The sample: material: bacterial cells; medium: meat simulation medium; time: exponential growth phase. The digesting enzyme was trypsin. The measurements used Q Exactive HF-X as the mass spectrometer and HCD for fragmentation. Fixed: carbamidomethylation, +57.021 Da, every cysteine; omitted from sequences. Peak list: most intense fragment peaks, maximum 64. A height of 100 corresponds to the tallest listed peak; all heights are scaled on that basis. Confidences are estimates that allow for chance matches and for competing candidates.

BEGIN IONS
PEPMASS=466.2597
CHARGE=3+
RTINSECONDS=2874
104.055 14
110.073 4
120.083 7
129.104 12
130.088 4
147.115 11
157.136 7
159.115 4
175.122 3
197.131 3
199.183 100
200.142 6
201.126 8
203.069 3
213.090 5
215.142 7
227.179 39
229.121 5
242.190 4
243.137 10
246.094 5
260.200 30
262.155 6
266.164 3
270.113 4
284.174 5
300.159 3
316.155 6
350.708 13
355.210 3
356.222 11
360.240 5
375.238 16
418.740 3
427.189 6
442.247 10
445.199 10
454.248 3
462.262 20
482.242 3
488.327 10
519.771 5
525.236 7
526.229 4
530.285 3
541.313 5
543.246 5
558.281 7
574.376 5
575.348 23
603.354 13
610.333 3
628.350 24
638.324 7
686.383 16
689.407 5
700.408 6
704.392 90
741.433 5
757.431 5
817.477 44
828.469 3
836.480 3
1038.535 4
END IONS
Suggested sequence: QDAIDLLSVSAHK (0.90)
Matched intensity: 17%; Bond coverage: 8 of 12; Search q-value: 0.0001; Organism: Carnobacterium divergens
Identified fragments: 147.115 -> y1 | 284.174 -> y2 | 355.210 -> y3 | 442.247 -> y4 | 541.313 -> y5 | 628.350 -> y6 | 741.433 -> y7 | 543.246 -> b5 | 129.104 -> y1-H2O | 130.088 -> y1-NH3 | 266.164 -> y2-H2O | 262.155 -> y5-H2O(2+) | 610.333 -> y6-H2O | 525.236 -> b5-H2O | 526.229 -> b5-NH3 | 638.324 -> b6-H2O | 110.073 -> imm H
Probable second peptide in the scan: ILEISDLK, charge 2, m/z 465.79; its peaks: 227.179 -> b2 | 260.200 -> y2 | 356.222 -> b3 | 462.262 -> y4 | 575.348 -> y5 | 704.392 -> y6 | 817.477 -> y7